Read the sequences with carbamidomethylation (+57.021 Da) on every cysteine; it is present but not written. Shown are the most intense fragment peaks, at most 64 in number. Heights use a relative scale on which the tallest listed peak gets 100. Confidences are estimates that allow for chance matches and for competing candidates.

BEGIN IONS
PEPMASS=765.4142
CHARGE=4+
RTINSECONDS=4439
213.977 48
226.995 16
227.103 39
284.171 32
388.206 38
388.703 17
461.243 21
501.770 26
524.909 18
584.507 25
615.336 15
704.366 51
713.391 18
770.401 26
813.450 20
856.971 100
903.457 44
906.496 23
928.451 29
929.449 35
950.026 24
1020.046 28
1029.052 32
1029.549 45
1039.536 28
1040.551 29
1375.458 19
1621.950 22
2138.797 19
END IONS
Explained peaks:
284.171 y2 +HK
813.450 y15 2+
856.971 y16 2+ +S
906.496 y17 2+ +V
950.026 y18 2+ +S
1029.052 y20 2+ +GT
461.243 b3 +M[Oxidation]LK[Lactyl]
704.366 b6 +TAA
388.206 b7 2+ +A
903.457 b8 +Q
501.770 b9 2+ +V
1020.046 y20-H2O 2+
1029.549 y20 2+ M+1
Assignment: M[Oxidation]LK[Lactyl]TAAAQVGTSVSSATNTSTRPIITVHK, probability 0.40 or another sequence or form, probability 0.60
Measured neutral mass: 3057.628 Da

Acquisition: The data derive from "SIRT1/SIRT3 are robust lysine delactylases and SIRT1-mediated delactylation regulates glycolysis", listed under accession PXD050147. Organism: Homo sapiens. Conditions of this sample: strain: HepG2; material: cells; health: hepatoblastoma; genotype: SIRT1 knockout; extract: lysine lactylation peptide enrichment (pan anti-Kla). Protein digestion was performed with trypsin. Mass spectrometer: Q Exactive HF. Fragmentation method: HCD.